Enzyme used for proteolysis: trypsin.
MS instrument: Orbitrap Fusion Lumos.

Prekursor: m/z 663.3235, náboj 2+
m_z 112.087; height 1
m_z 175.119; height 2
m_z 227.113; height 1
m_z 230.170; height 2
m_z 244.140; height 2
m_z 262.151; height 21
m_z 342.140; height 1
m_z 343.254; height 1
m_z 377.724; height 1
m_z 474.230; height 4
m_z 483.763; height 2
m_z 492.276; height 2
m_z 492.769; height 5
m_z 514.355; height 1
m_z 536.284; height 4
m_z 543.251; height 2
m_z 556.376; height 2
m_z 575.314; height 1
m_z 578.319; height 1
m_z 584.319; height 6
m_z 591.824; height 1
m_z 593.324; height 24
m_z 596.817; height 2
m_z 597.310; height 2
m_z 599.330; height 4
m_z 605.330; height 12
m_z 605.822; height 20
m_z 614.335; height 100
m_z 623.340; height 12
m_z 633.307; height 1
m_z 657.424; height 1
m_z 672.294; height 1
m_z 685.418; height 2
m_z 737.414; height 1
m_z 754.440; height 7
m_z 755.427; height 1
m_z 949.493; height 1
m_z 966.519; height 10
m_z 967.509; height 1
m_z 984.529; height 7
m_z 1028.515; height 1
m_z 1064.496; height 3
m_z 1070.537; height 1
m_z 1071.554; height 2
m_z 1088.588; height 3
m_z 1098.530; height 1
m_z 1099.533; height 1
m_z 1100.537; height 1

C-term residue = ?
Arginine, i.e. R.

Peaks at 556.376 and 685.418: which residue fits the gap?
The gap is 129.042, which matches glutamate (E), residue mass 129.043.

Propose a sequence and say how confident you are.
* (tmt)-LGRES(ph)PDSR	very strong, 99%

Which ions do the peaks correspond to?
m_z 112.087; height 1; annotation imm R-NH3
m_z 175.119; height 2; annotation y1
m_z 227.113; height 1; annotation unassigned
m_z 230.170; height 2; annotation whole tag
m_z 244.140; height 2; annotation y2-H2O
m_z 262.151; height 21; annotation y2
m_z 342.140; height 1; annotation unassigned
m_z 343.254; height 1; annotation b1
m_z 377.724; height 1; annotation b5-H3PO4++
m_z 474.230; height 4; annotation y4
m_z 483.763; height 2; annotation b7-H3PO4++
m_z 492.276; height 2; annotation unassigned
m_z 492.769; height 5; annotation unassigned
m_z 514.355; height 1; annotation unassigned
m_z 536.284; height 4; annotation unassigned
m_z 543.251; height 2; annotation y5-H3PO4
m_z 556.376; height 2; annotation b3
m_z 575.314; height 1; annotation unassigned
m_z 578.319; height 1; annotation unassigned
m_z 584.319; height 6; annotation unassigned
m_z 591.824; height 1; annotation unassigned
m_z 593.324; height 24; annotation unassigned
m_z 596.817; height 2; annotation unassigned
m_z 597.310; height 2; annotation unassigned
m_z 599.330; height 4; annotation unassigned
m_z 605.330; height 12; annotation unassigned
m_z 605.822; height 20; annotation unassigned
m_z 614.335; height 100; annotation p-H3PO4++
m_z 623.340; height 12; annotation unassigned
m_z 633.307; height 1; annotation unassigned
m_z 657.424; height 1; annotation a4
m_z 672.294; height 1; annotation y6-H3PO4
m_z 685.418; height 2; annotation b4
m_z 737.414; height 1; annotation unassigned
m_z 754.440; height 7; annotation b5-H3PO4
m_z 755.427; height 1; annotation unassigned
m_z 949.493; height 1; annotation unassigned
m_z 966.519; height 10; annotation b7-H3PO4
m_z 967.509; height 1; annotation unassigned
m_z 984.529; height 7; annotation unassigned
m_z 1028.515; height 1; annotation unassigned
m_z 1064.496; height 3; annotation b7
m_z 1070.537; height 1; annotation unassigned
m_z 1071.554; height 2; annotation unassigned
m_z 1088.588; height 3; annotation unassigned
m_z 1098.530; height 1; annotation unassigned
m_z 1099.533; height 1; annotation unassigned
m_z 1100.537; height 1; annotation unassigned